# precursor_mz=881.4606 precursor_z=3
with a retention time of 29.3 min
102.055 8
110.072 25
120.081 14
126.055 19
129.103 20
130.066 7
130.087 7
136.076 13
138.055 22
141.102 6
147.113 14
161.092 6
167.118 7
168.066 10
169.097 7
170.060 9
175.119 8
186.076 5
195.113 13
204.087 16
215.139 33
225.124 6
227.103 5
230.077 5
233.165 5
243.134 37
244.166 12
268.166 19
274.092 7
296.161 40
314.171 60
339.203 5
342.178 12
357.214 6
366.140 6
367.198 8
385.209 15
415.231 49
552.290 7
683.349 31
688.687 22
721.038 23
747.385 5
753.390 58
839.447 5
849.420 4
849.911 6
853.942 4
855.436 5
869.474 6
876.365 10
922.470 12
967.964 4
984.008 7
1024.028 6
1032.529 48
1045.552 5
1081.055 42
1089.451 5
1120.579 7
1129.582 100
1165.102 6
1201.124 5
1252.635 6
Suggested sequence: ELAAPPPPVLMHHGESSQVLHPGNK (prob. 0.90)
Formula: C117H184N34O34S; Error: +6.2 ppm; Share of listed intensity explained: 58%; Bonds covered: 10 of 24; Source protein: Alpha-1B-glycoprotein (A1BG, P04217); Residues: 203-227; Precursor neutral mass: 2641.360 Da; Stretches of unproven order: E1-L2, P8-H13, G14-L20, P22-N24
Annotation: y1 at 147.113, y4 at 415.231, y5 at 552.290, y12 at 1252.635, y18^2 at 984.008, y19^2 at 1032.529, y20^2 at 1081.055, y21^2 at 1129.582, y22^2 at 1165.102, b2 at 243.134, b3 at 314.171, b4 at 385.209, y1-18 at 129.103, y1-17 at 130.087, y21-18^2 at 1120.579, b2-18 at 225.124, b3-18 at 296.161, b4-18 at 367.198, a1 at 102.055, a2 at 215.139, a4 at 357.214, AP-28 internal at 141.102, PP-28 internal at 167.118, AP internal at 169.097, PP internal at 195.113, H immonium at 110.072

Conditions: Species: Homo sapiens. The sample: material: blood plasma. MS2 fragmentation method: HCD.